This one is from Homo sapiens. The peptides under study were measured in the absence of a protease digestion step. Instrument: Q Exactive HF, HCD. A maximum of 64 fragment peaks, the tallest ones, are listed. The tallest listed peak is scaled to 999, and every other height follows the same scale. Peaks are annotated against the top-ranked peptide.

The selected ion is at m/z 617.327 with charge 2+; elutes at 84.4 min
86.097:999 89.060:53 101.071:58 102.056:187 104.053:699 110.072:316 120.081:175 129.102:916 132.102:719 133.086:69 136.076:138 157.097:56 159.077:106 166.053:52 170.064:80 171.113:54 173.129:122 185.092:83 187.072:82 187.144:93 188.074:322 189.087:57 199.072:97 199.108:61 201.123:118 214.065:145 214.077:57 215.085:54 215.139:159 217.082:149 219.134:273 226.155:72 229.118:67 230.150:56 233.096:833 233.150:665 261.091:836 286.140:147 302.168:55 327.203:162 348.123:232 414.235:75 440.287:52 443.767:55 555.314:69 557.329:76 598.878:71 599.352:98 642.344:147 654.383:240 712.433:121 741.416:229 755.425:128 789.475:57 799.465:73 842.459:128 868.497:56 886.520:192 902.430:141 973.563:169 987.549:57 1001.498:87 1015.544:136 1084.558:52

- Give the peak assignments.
  86.097 (imm L/I) | 102.056 (imm E) | 104.053 (imm M) | 132.102 (y1) | 157.097 (internal SP-CO) | 171.113 (internal PT-CO) | 173.129 (internal VT-CO) | 185.092 (internal SP) | 189.087 (internal ES-CO) | 199.072 (internal ES-H2O) | 199.108 (internal PT) | 201.123 (internal VT) | 215.139 (y2-H2O) | 217.082 (internal ES) | 229.118 (internal LD) | 230.150 (internal TK) | 233.096 (a2) | 233.150 (y2) | 261.091 (b2) | 286.140 (internal SPT) | 327.203 (internal PTK) | 348.123 (b3) | 414.235 (internal SPTK) | 440.287 (internal PTKL) | 443.767 (y8++) | 555.314 (internal PTKLD) | 654.383 (internal PTKLDV) | 789.475 (y7) | 886.520 (y8) | 902.430 (b8) | 973.563 (y9) | 1001.498 (b9)

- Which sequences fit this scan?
  MESPTKLDVTL
Probability correct: 99%
Alternatives: none

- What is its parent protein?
  Microtubule-associated protein 4 (MAP4, P27816), residues 278 to 288.